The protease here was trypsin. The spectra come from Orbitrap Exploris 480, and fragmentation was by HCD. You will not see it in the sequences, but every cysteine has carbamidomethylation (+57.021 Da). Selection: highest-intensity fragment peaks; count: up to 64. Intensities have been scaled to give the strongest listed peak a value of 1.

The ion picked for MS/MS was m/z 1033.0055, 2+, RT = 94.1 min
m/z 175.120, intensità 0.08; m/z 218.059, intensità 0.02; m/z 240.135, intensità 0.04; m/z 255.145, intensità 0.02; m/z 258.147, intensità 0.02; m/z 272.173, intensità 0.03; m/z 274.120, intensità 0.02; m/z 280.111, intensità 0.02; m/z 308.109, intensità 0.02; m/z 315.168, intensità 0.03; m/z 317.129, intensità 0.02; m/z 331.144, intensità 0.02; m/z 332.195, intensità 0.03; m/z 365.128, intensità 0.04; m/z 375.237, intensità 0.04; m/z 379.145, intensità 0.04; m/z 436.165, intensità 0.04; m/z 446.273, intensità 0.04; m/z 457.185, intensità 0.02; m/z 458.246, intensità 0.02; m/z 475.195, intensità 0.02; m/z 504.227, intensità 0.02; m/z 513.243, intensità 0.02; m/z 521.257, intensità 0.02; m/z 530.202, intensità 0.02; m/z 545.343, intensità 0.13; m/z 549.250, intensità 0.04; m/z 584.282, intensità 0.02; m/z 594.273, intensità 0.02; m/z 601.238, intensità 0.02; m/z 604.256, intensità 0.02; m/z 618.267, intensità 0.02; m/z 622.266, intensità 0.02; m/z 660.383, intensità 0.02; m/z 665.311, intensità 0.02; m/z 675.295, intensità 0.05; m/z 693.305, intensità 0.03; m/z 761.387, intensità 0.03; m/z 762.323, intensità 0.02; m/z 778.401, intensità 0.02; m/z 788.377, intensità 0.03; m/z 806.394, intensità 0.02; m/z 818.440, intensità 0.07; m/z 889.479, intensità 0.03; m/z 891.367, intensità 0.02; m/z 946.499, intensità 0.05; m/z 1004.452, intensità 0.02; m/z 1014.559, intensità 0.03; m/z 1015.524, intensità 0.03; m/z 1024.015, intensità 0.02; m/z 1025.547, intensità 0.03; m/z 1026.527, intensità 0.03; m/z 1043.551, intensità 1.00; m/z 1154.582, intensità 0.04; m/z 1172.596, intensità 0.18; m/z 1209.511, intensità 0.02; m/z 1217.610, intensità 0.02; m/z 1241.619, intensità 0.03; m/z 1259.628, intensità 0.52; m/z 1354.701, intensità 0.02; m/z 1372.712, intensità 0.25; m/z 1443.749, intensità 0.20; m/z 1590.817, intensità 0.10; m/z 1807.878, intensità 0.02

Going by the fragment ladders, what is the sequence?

The precursor ion at m/z 1033.0055 carries charge 2+, so its neutral mass is 2063.996 Da.

We read the y series from the C-terminus, starting from water plus a proton (19.018):
y1 175.120: +156.102 = R
y3 375.237: +200.117 = possibly L/I + S, or T + V
y4 446.273: +71.036 = A
y5 545.343: +99.070 = V
y? 818.440: +273.097 = possibly C(+57.02) + L/I, or S + W
y? 889.479: +71.039 = A
y? 946.499: +57.020 = G
y? 1043.551: +97.052 = P
y? 1172.596: +129.045 = E
y? 1259.628: +87.032 = S
y? 1372.712: +113.084 = L/I
y? 1443.749: +71.037 = A
y? 1590.817: +147.068 = F
y? 1807.878: +217.061 = possibly C(+57.02) + G
The last y ion falls 257.13 short of MH+, which corresponds to possibly A + W, or E + K

Series: b; read from: N-terminus; start: a proton (1.007):
b? 258.147: +257.140 = possibly E + K, or R + T
b? 315.168: +57.021 = G
b? 475.195: +160.027 = C(+57.02)
b? 622.266: +147.071 = F
b? 693.305: +71.039 = A
b? 806.394: +113.089 = L/I

Putting the steps together: <257.140>GCFALSEPGA<273.097>VA<200.117>R. This is not a full sequence. Any L could be I.

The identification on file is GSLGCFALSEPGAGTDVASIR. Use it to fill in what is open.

257.140 = GSL (calculated 257.138)
273.097 = GTD (calculated 273.096)
200.117 = SI (calculated 200.116)
Whole peptide: calculated 2063.995 Da, measured 2063.996.

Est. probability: 99%
Identified fragments: 175.12 y1, 218.06 int. GC, 240.14 b3-18, 258.15 b3, 280.11 int. CF-28, 308.11 int. CF, 315.17 b4, 331.14 int. LGC, 365.13 int. GCF, 375.24 y3, 379.15 int. CFA, 436.17 int. GCFA, 446.27 y4, 457.19 b5-18, 475.20 b5, 545.34 y5, 594.27 a6, 604.26 b6-18, 622.27 b6, 665.31 a7, 675.30 b7-18, 693.31 b7, 788.38 b8-18, 806.39 b8, 818.44 y8, 889.48 y9, 946.50 y10, 1004.45 b10-18, 1025.55 y11-18, 1026.53 y11-17, 1043.55 y11, 1154.58 y12-18, 1172.60 y12, 1241.62 y13-18, 1259.63 y13, 1354.70 y14-18, 1372.71 y14, 1443.75 y15, 1590.82 y16, 1807.88 y18